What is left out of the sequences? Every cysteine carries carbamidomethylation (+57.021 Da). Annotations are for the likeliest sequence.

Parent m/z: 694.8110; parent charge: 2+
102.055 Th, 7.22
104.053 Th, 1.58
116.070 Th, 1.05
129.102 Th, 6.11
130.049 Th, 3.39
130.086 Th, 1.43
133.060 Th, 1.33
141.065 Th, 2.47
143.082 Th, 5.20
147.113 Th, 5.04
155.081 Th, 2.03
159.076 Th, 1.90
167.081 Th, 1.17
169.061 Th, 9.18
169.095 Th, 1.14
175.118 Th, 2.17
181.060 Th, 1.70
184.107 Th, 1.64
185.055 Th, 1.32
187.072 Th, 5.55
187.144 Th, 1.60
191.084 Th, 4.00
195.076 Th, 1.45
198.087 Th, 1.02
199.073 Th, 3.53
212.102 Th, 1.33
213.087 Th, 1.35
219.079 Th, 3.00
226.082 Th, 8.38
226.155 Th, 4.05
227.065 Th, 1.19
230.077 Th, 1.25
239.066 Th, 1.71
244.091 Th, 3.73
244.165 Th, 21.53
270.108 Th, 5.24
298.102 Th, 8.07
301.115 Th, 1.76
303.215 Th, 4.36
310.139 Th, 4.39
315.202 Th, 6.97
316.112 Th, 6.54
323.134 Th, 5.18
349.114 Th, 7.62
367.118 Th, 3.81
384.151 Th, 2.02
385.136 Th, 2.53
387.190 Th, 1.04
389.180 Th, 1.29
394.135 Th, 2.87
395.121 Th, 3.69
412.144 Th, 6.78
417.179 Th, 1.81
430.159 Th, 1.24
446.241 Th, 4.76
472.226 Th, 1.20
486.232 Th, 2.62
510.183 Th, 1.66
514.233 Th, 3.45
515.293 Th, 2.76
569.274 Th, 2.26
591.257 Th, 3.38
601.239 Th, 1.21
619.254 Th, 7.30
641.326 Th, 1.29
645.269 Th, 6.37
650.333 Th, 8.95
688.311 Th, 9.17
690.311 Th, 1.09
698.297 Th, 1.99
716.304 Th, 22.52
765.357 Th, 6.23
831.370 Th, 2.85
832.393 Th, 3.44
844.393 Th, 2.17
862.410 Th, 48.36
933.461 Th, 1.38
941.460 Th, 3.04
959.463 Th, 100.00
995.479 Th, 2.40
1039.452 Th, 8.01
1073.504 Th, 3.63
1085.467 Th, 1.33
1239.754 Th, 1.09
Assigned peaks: 147.113 = y1 +K, 244.165 = y2 +P, 315.202 = y3 +A, 446.241 = y4 +M, 650.333 = y6 +GF, 765.357 = y7 +D, 862.410 = y8 +P, 959.463 = y9 +P, 1073.504 = y10 +N, 187.072 = b2 +EG, 316.112 = b3 +E, 430.159 = b4 +N, 129.102 = y1-H2O, 130.086 = y1-NH3, 226.155 = y2-H2O, 844.393 = y8-H2O, 941.460 = y9-H2O, 169.061 = b2-H2O, 298.102 = b3-H2O, 412.144 = b4-H2O, 510.183 = b5-NH3, 102.055 = a1, 159.076 = a2, 169.095 = AP internal, 184.107 = NP-CO internal, 212.102 = NP internal, 213.087 = PD internal, 226.082 = EN-H2O internal, 244.091 = EN internal, 270.108 = PDG internal, 301.115 = GEN internal, 310.139 = PPD internal, 619.254 = PDGFMA internal, 645.269 = PPDGFM internal, 104.053 = immonium M
Likeliest peptide: EGENPPDGFMAPK - 99%
Modifications: none
Calculated mass: 1387.6078 Da
Mass error: -0.3 ppm
Matched intensity: 68%
Bonds covered: 10 of 12
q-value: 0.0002
Observed mass: 1387.607 Da
Order taken from the database: E1-G2, G8-F9

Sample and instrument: Experimental condition: material: cells. The protein sample was treated with trypsin for digestion. For these measurements the instrument was Orbitrap Fusion Lumos.